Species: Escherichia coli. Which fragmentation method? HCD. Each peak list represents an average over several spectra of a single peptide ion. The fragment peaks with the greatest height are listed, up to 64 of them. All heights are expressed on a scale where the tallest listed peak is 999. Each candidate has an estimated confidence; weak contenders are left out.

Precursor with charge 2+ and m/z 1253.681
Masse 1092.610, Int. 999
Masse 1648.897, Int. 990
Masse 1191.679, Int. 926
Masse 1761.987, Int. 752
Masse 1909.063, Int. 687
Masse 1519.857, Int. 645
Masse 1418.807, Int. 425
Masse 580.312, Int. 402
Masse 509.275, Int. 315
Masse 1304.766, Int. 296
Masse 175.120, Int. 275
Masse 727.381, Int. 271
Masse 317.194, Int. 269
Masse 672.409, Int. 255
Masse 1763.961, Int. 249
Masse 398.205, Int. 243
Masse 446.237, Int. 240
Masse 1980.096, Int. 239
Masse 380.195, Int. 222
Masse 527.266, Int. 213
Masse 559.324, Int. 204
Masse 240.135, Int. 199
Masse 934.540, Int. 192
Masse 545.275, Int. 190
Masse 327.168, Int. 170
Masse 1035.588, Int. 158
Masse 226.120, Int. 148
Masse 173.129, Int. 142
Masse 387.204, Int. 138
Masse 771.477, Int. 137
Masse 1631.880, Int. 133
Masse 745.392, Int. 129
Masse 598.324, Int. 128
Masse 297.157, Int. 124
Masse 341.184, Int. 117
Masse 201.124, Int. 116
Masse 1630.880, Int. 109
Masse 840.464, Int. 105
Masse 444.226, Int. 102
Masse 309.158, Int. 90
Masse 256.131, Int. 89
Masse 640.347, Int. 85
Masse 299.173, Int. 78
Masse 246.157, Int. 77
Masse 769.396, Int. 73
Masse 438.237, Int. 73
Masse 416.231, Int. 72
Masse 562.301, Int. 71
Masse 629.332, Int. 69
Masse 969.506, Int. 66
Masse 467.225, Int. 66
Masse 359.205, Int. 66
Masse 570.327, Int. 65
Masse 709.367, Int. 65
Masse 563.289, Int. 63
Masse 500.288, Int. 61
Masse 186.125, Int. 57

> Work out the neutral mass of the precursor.
By the relation M = (m/z − 1.00728) × 2, M is 2505.347 Da.

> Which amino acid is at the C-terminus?
Arginine, i.e. R.

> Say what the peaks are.
  175.120 y1 +R
  246.157 y2 +A
  317.194 y3 +A
  446.237 y4 +E
  559.324 y5 +L
  672.409 y6 +L
  771.477 y7 +V
  934.540 y8 +Y
  1035.588 y9 +T
  1092.610 y10 +G
  1191.679 y11 +V
  1304.766 y12 +I
  1418.807 y13 +N
  1519.857 y14 +T
  1648.897 y15 +E
  1761.987 y16 +I
  1909.063 y17 +F
  1980.096 y18 +A
  201.124 b2 +SI
  598.324 b7
  745.392 b8 +F
  1630.880 y15-H2O
  1631.880 y15-NH3
  341.184 b4-H2O
  438.237 b5-H2O
  509.275 b6-H2O
  580.312 b7-H2O
  727.381 b8-H2O
  840.464 b9-H2O
  969.506 b10-H2O
  173.129 a2
  570.327 a7
  226.120 internal-GPA
  240.135 internal-PAA
  256.131 internal-TGP
  297.157 internal-GPAA
  327.168 internal-TGPA
  387.204 internal-PAAF
  500.288 internal-PAAFI
  629.332 internal-PAAFIE

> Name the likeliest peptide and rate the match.
SITGPAAFIETNIVGTYVLLEAAR
Confidence: 99%

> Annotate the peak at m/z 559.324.
The m/z 559.324 peak is y5, meaning the last 5 residues (LEAAR), charge 1+.

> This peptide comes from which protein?
dTDP-glucose 4,6-dehydratase 1 (rfbB, P37759), residues 89 to 112.

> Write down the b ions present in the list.
b2, b7 and b8.

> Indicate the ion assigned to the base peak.
The peak at m/z 1092.610 belongs to y10, i.e. the last 10 residues (GTYVLLEAAR), charge 1+.